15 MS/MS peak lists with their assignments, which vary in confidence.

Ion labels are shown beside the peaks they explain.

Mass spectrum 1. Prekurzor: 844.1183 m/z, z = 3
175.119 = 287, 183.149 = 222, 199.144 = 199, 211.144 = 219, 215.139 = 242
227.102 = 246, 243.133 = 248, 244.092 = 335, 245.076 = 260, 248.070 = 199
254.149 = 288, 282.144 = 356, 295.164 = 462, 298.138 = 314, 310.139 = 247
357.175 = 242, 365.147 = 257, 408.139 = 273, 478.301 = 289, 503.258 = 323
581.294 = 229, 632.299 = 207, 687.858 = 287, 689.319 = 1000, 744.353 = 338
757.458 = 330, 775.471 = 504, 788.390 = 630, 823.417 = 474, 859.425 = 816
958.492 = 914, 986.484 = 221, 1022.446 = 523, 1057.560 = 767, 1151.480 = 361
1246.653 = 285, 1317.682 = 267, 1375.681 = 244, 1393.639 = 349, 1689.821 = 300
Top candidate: none found

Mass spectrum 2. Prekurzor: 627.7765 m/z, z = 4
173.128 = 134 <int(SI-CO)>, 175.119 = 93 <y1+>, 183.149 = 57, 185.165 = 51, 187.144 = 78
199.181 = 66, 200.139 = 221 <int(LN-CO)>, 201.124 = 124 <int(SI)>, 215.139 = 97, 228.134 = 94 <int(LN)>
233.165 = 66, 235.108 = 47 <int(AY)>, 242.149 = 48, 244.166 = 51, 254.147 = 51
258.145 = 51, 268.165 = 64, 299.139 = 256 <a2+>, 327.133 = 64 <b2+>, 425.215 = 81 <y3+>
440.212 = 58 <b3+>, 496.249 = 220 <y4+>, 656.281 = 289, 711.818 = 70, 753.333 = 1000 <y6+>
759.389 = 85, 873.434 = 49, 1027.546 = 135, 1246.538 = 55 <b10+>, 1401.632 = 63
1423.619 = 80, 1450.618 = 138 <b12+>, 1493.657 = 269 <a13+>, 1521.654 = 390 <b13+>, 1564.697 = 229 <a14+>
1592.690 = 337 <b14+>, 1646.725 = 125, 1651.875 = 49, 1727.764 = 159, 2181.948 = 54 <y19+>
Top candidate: YYLESILNPDGFAAYPC(cam)ASYR plus a calcium ion in place of two protons (+37.947 Da), site not determined - 90%
Protein match: Inactive pancreatic lipase-related protein 1 (Pnliprp1, Q5BKQ4); Species: Mus musculus

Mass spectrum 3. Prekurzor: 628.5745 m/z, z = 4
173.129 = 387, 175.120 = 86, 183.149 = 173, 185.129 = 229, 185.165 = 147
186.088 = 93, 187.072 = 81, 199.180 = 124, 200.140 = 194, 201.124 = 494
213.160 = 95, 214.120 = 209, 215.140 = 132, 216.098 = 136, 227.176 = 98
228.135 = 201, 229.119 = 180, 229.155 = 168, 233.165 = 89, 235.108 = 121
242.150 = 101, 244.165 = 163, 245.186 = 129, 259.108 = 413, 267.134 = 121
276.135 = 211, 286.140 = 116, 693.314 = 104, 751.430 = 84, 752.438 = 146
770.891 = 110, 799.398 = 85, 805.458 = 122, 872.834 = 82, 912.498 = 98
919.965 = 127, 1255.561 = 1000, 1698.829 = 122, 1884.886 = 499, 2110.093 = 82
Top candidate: not identified

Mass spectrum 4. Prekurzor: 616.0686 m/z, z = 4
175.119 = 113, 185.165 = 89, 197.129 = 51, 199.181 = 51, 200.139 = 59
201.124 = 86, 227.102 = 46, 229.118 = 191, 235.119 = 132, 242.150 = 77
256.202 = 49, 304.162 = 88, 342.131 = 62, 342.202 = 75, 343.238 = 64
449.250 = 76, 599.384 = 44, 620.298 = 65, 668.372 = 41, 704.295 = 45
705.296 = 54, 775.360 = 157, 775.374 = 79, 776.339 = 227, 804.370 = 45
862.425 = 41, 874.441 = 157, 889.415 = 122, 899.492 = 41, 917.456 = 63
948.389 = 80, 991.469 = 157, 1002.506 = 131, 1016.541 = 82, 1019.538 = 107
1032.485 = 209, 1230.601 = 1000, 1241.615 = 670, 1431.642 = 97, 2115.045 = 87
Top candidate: no peptide assigned

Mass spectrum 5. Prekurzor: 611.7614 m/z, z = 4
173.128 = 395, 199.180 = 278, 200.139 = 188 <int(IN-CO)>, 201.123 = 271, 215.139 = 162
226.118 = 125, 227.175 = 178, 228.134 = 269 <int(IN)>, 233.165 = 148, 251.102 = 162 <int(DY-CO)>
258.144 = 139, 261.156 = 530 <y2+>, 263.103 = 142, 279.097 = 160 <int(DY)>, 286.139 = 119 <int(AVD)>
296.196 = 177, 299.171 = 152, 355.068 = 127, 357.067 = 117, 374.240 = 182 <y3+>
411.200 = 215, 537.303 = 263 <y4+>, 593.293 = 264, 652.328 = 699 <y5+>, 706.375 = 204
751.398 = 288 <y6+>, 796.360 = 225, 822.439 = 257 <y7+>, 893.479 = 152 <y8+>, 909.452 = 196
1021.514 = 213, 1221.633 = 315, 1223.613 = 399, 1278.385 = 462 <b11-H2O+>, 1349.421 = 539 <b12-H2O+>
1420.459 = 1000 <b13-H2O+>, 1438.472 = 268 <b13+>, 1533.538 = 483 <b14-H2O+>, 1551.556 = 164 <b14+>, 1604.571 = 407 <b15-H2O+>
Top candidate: EPAC(cam)DDPDTEQAALAAVDYINK with a calcium ion in place of two protons (+37.947 Da); the site is not settled - 40%; or another sequence or form - 60%

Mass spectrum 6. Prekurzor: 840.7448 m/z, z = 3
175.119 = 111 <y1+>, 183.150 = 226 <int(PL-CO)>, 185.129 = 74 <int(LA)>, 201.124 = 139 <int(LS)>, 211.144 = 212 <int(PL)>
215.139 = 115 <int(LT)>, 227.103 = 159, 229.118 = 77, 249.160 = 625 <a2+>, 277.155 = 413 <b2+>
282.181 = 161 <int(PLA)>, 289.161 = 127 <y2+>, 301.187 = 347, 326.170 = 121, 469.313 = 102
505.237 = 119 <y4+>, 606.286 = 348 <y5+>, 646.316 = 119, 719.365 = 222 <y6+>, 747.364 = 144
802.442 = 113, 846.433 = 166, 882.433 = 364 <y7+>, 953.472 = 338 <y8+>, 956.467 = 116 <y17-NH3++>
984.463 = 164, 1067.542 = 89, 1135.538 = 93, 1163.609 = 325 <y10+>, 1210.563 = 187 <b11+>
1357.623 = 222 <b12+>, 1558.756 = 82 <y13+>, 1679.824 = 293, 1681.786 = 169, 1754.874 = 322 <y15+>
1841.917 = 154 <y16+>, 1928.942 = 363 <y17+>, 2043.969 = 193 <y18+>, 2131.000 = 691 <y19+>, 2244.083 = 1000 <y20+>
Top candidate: YILSDSSPVPEFPLAYLTSENR with a sodium ion in place of a proton (+21.982 Da) (unlocalised) - 90%
Protein match: Carnitine O-palmitoyltransferase 2, mitochondrial (Cpt2, P52825); Species: Mus musculus

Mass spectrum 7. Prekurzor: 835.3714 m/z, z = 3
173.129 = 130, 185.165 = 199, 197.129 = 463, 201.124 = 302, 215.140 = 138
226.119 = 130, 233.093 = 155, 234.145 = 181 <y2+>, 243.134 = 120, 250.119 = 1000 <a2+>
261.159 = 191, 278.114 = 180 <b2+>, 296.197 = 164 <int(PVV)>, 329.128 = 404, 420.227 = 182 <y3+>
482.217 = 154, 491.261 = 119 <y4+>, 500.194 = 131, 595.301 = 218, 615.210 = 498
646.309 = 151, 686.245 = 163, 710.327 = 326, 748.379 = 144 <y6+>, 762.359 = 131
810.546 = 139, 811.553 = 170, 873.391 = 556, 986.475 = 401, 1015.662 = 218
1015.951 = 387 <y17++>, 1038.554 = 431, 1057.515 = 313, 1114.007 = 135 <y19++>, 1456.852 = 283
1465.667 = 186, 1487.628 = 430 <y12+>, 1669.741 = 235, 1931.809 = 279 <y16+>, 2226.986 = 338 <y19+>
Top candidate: NYPVVSIEDPFDQDDWAAWSK, carrying a sodium ion in place of a proton (+21.982 Da) at an undetermined site - 40%; or another sequence or form - 60%

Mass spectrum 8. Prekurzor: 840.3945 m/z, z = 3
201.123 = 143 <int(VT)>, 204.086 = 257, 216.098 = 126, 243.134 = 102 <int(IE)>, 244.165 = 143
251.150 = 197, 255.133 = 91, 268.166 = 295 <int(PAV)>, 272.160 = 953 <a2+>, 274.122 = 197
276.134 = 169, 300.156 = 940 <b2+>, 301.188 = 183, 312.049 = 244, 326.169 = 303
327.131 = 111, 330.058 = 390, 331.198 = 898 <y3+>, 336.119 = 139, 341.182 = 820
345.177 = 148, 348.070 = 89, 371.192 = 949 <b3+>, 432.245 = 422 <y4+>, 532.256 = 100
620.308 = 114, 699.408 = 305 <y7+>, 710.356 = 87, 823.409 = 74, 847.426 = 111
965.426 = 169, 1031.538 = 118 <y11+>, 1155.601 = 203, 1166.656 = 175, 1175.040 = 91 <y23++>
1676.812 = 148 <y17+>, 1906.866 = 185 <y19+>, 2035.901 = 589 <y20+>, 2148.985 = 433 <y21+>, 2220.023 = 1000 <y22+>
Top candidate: (cam)-LEAIEDDSGRETDSSSAPAVTPSK - 35%; or another sequence or form - 65%

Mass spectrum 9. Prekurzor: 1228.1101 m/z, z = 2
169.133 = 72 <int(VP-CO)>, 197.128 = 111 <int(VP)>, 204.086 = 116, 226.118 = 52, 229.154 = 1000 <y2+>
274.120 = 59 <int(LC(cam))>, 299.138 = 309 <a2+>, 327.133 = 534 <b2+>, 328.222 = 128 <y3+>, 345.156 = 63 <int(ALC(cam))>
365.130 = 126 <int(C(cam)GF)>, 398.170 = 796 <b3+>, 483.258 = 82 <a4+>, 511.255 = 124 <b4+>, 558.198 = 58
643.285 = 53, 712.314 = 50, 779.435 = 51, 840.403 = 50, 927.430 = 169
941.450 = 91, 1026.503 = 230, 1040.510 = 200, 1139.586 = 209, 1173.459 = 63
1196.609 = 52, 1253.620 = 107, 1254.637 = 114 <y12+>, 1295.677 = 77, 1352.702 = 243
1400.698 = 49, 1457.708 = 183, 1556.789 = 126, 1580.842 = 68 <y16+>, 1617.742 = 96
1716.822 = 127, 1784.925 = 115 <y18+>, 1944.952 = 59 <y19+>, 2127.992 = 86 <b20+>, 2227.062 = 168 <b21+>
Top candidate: YYALC(cam)GFGGVLSC(cam)GLTHTAVVPL - 90%
Monoisotopic mass: 2454.2076 Da; Protein match: Solute carrier family 25 member 3 (Slc25a3, Q8VEM8); Species: Mus musculus; Termini: one end was not made by the enzyme; Stretches of unproven order: G6-F7, G8-L11, S12-V20, P22-L23

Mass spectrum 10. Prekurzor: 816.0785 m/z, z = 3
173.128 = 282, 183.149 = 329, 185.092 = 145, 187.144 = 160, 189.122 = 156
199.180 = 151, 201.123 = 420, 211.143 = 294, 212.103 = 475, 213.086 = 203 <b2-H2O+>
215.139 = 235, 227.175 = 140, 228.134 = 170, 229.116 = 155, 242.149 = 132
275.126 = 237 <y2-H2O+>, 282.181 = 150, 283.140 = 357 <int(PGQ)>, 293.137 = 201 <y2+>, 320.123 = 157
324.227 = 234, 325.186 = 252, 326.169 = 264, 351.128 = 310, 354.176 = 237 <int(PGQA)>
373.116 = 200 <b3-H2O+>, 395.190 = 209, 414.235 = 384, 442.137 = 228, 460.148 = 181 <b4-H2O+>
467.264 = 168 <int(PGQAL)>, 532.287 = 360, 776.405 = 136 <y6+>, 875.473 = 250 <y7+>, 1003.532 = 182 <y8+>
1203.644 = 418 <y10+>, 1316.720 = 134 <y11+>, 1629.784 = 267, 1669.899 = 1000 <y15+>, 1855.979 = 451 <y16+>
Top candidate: ETC(cam)SLWPGQALSLQVEQLLHH - 90%
Monoisotopic mass: 2445.2111 Da; Protein match: Spermidine synthase (Srm, Q64674); Species: Mus musculus; Termini: one end was not made by the enzyme; Stretches of unproven order: E1-L5, P7-A10, S12-L13, E16-L19

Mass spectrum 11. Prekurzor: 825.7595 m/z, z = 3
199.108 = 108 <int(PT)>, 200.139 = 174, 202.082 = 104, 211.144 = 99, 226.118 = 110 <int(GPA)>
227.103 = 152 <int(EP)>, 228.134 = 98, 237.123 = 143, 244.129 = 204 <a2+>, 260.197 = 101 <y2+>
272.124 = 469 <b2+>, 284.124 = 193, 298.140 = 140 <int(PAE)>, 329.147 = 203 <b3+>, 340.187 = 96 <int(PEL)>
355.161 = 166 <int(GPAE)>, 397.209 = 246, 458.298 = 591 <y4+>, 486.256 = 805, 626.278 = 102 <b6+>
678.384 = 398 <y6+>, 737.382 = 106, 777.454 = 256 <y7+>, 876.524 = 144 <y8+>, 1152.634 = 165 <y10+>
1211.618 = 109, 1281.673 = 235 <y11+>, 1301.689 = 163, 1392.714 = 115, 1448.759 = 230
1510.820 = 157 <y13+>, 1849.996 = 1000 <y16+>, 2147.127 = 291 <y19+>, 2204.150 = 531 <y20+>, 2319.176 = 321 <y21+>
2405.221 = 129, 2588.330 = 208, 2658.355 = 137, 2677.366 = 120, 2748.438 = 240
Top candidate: (cam)-VDGPAEPELTKEFEVVGYPTLK - 80%; or VD(cam)GPAEPELTKEFEVVGYPTLK - 5%; or another sequence or form - 15%
Same sequence; the site is what is uncertain.
Protein match: Protein disulfide-isomerase A2 (Pdia2, D3Z6P0); Species: Mus musculus

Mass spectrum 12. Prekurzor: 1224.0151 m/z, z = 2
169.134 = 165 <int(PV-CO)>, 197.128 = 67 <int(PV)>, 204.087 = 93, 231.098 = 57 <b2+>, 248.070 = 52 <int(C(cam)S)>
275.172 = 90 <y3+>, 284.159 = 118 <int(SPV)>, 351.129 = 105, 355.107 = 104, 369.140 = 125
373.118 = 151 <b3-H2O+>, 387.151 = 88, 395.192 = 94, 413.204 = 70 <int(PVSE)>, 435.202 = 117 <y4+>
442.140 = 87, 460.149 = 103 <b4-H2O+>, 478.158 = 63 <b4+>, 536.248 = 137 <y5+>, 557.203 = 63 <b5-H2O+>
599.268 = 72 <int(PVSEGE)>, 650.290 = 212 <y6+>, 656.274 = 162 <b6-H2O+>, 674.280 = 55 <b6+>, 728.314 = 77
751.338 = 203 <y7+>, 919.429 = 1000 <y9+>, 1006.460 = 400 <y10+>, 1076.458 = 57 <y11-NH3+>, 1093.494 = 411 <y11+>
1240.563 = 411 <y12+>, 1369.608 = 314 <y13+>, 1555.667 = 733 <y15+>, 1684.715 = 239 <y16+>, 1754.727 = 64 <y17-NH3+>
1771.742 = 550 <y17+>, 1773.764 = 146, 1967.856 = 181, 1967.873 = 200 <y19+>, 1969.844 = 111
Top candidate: ETC(cam)SPVSEGEEFSSPATNTC(cam)GAK picked at isotope +2 - 99%
Monoisotopic mass: 2444.0108 Da; Protein match: Solute carrier family 7 member 14 (Slc7a14, Q8BXR1); Species: Mus musculus; Stretches of unproven order: E1-T2, C3-S4, P5-V6, G9-E10, P15-A16, G21-K23

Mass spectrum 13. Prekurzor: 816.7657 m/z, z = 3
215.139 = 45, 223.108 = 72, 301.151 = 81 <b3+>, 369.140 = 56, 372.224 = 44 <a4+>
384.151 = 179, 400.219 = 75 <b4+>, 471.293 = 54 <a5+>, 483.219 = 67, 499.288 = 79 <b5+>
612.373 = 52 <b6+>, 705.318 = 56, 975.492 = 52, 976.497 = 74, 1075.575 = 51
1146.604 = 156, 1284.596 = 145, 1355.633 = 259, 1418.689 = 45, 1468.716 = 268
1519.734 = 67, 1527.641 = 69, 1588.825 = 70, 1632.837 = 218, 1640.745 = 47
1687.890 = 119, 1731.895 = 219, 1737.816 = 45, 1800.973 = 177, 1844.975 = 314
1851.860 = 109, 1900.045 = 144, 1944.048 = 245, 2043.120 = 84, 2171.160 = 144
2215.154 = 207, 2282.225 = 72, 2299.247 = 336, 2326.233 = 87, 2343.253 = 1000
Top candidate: KGDVVIVLTGWRPGSGFTNTM(cam)R - 35%; or another sequence or form - 65%

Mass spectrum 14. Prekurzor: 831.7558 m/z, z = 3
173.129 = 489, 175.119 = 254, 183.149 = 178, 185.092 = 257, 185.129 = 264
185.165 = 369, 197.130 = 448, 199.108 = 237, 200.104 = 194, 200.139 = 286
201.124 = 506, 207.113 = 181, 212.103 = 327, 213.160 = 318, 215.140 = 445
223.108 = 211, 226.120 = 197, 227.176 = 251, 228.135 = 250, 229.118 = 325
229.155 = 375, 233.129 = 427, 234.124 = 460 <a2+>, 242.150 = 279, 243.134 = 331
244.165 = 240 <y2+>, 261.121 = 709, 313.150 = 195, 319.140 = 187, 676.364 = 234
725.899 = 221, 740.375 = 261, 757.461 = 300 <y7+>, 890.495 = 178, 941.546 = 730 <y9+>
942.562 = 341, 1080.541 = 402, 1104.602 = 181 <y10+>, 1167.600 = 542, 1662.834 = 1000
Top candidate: (cam)-GFSGTFQLSFPYYPSPGVLFPK - 30%; or another sequence or form - 70%

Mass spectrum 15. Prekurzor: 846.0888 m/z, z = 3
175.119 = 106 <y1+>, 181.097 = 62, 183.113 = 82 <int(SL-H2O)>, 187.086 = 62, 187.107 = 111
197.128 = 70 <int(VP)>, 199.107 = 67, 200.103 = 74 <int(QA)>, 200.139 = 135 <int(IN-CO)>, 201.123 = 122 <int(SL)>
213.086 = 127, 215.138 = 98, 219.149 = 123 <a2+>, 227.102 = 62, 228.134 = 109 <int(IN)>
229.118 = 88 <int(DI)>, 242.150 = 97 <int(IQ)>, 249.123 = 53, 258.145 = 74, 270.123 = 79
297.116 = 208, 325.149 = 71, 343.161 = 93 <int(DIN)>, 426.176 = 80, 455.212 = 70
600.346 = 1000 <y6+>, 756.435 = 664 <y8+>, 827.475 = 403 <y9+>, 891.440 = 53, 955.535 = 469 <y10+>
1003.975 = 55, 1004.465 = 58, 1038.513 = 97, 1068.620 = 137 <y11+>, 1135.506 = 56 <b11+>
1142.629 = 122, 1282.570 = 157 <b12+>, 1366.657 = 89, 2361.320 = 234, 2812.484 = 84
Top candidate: VFSN(deam)GEGTDINFWIQAGVPGASLR - 60%; or VFSNGEGTDIN(deam)FWIQAGVPGASLR - 15%; or another sequence or form - 25%
Same sequence; the site is what is uncertain.

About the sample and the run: Taxonomy: Mus musculus. The proteins were cleaved with trypsin. Run on timsTOF. Peaks come from MaxQuant's processed lists, in which most multiply charged fragments are given as 1+.